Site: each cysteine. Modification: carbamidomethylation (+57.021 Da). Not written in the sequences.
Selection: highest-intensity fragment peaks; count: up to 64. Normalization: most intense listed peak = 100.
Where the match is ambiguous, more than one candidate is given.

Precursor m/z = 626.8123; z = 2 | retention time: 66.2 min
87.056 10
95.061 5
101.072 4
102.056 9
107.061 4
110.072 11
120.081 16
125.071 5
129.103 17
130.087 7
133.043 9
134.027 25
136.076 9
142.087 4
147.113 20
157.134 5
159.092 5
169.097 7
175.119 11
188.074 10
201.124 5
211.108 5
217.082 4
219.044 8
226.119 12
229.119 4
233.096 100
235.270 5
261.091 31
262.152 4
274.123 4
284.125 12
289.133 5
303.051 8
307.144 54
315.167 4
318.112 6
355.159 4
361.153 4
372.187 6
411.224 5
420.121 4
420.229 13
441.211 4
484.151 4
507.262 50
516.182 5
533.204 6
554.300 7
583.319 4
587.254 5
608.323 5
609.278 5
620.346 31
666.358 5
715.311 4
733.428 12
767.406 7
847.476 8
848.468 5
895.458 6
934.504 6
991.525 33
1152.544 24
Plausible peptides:
#1 [Formyl]-ISEQTYQLSR (prob. 35%)
#2 something else (prob. 65%)
Measured neutral mass: 1251.610 Da
What each peak is:
87.056 10 ?
95.061 5 ?
101.072 4 Q immonium
102.056 9 E immonium
107.061 4 ?
110.072 11 ?
120.081 16 ?
125.071 5 ?
129.103 17 ?
130.087 7 ?
133.043 9 ?
134.027 25 ?
136.076 9 Y immonium
142.087 4 b1
147.113 20 ?
157.134 5 ?
159.092 5 ?
169.097 7 ?
175.119 11 y1
188.074 10 ?
201.124 5 a2
211.108 5 b2-H2O
217.082 4 ?
219.044 8 ?
226.119 12 ?
229.119 4 b2
233.096 100 ?
235.270 5 ?
261.091 31 ?
262.152 4 y2
274.123 4 ?
284.125 12 ?
289.133 5 ?
303.051 8 ?
307.144 54 ?
315.167 4 ?
318.112 6 ?
355.159 4 ?
361.153 4 ?
372.187 6 ?
411.224 5 ?
420.121 4 ?
420.229 13 ?
441.211 4 ?
484.151 4 ?
507.262 50 ?
516.182 5 ?
533.204 6 ?
554.300 7 ?
583.319 4 ?
587.254 5 ?
608.323 5 ?
609.278 5 ?
620.346 31 ?
666.358 5 y5
715.311 4 ?
733.428 12 ?
767.406 7 y6
847.476 8 ?
848.468 5 ?
895.458 6 y7
934.504 6 ?
991.525 33 ?
1152.544 24 ?

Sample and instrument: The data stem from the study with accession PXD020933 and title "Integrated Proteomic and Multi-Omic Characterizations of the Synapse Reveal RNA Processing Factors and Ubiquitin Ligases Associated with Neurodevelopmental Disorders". The study covers Homo sapiens and Mus musculus. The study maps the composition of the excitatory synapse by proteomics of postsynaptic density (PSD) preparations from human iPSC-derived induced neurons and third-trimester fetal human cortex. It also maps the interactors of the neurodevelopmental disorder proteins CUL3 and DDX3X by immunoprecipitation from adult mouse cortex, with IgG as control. Recorded for this sample: material: cortex; genotype: wild type; treatment: immunoprecipitation with anti-CUL3; time: adult; extract: immunoprecipitate. Proteins were subjected to digestion with trypsin. Mass spectrometer Q Exactive, fragmentation HCD.